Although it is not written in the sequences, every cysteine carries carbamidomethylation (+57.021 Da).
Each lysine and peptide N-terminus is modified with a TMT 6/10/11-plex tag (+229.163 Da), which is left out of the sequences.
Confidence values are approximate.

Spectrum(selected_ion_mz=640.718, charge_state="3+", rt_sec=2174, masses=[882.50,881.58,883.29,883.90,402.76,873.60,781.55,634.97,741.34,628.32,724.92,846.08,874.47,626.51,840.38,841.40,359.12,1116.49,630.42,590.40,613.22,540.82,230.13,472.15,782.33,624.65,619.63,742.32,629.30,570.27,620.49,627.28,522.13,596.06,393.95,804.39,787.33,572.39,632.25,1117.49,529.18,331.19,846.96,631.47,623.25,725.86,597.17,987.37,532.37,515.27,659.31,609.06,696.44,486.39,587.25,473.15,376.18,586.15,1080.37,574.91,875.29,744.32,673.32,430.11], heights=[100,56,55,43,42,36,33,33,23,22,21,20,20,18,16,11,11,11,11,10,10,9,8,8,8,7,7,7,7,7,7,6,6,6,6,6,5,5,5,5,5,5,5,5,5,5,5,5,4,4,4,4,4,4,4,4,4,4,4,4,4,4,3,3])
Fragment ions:
y5 804.39
y5 2+ 402.76
y7 2+ 540.82
y8 2+ 590.40
y10 2+ 696.44
y11 2+ 724.92
y12 2+ 781.55
b1 359.12
b2 472.15
b3 529.18
b4 628.32
b5 741.34
b6 840.38
b8 1116.49
b10 2+ 659.31
b12 2+ 873.60
y4-NH3 673.32
y5-NH3 787.33
a1 331.19
parent-H2O 3+ 634.97
b4 13C 629.30
b5 13C 742.32
b6 13C 841.40
b8 13C 1117.49
Match: ELGVLVFENSAKR (confidence 99%)
Molecular formula: C81[13C]8H148N20[15N]2O24
From protein: General transcription factor IIH subunit 4 (GTF2H4, Q92759)
Taxon: Homo sapiens

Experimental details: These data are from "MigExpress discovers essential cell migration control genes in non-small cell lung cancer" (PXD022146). The sample was sourced from Homo sapiens. Sample conditions: material: cultured cells (cell lysate); medium: RPMI with 10% FBS. The digestion used trypsin. The measurements used Orbitrap Fusion Lumos as the mass spectrometer and CID for fragmentation. Fragment masses are of low resolution, good to about 0.5 m/z.